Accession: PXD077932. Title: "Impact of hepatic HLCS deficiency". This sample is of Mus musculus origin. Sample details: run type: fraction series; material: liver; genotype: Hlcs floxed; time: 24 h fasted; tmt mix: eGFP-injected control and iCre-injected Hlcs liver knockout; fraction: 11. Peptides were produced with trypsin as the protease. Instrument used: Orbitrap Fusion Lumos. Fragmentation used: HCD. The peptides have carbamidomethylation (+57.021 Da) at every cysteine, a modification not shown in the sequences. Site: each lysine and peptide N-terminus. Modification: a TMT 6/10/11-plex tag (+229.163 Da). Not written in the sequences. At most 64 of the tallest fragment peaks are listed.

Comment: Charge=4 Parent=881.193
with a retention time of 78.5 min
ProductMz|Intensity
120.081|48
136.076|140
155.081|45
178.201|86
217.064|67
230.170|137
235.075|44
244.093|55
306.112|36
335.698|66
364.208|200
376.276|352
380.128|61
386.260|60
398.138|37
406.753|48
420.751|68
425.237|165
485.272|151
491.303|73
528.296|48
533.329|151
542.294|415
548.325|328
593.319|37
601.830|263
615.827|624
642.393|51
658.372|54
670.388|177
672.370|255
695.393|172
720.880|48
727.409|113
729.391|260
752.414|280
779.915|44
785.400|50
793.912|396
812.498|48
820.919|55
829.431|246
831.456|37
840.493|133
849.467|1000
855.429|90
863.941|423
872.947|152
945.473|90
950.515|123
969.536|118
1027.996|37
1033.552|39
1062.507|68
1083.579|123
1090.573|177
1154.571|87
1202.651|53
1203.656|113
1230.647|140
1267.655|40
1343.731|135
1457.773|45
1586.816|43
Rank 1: GVFHGIENFINEASYM[+15.9949]SILGM[+15.9949]TPGFGDK
Conf.: 0.99
Other possibilities: none
Theoretical neutral mass: 3520.7413 Da; Intensity explained: 93%; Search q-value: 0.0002; Protein match: Glutamate dehydrogenase 1, mitochondrial (Glud1, P26443)
Assigned peaks:
376.276,y1 +K
491.303,y2 +D
548.325,y3 +G
695.393,y4 +F
752.414,y5 +G
849.467,y6 +P
425.237,y6^2+
950.515,y7 +T
1154.571,y9 +GM[+15.9949]
1267.655,y10 +L
386.260,b2 +GV
533.329,b3 +F
670.388,b4 +H
335.698,b4^2+
727.409,b5 +G
364.208,b5^2+
840.493,b6 +I
420.751,b6^2+
969.536,b7 +E
485.272,b7^2+
1083.579,b8 +N
542.294,b8^2+
1230.647,b9 +F
615.827,b9^2+
1343.731,b10 +I
672.370,b10^2+
1457.773,b11 +N
729.391,b11^2+
1586.816,b12 +E
793.912,b12^2+
829.431,b13^2+ +A
872.947,b14^2+ +S
1027.996,b16^2+ +YM[+15.9949]
831.456,y6-18
1033.552,y8-64
1090.573,y9-64
1203.656,y10-64
720.880,b11-17^2+
785.400,b12-17^2+
820.919,b13-17^2+
863.941,b14-18^2+
945.473,b15-18^2+
1062.507,b17-18^2+
642.393,a4
812.498,a6
1202.651,a9
155.081,int(PG)
217.064,int(M[+15.9949]S-18)
235.075,int(M[+15.9949]S)
244.093,int(EN)
306.112,int(GM[+15.9949]T)
380.128,int(SYM[+15.9949]-18)
398.138,int(SYM[+15.9949])
120.081,immonium F
136.076,immonium Y
230.170,intact tag